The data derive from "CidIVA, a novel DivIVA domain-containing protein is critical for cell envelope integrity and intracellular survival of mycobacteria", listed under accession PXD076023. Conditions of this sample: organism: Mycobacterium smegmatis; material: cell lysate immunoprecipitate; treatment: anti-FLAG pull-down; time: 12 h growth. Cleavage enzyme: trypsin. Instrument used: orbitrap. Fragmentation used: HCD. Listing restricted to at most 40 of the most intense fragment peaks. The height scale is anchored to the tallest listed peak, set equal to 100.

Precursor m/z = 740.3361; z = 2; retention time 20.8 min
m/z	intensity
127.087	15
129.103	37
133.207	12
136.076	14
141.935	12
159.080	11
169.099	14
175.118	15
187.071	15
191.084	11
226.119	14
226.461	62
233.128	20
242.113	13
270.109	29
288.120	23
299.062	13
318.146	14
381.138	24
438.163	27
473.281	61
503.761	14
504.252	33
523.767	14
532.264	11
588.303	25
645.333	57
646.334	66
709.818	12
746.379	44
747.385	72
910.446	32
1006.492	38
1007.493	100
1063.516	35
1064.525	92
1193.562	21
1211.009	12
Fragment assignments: 175.12 is y1, 473.28 is y5, 588.30 is y6, 645.33 is y7, 746.38 is y8, 1006.49 is y10, 503.76 is y10++, 1063.52 is y11, 532.26 is y11++, 187.07 is b2, 288.12 is b3, 270.11 is b3-H2O, 318.15 is internal GPY, 136.08 is imm(Y)
Proposed sequence: EGTEGPYTGN(deam)GGALR
Certainty: 99%
PTMs: deamidation on N10; Monoisotopic mass: 1478.6638 Da; Mass error: -4.1 ppm; Stretches of unproven order: E1-G2, P6-Y7, G11-L14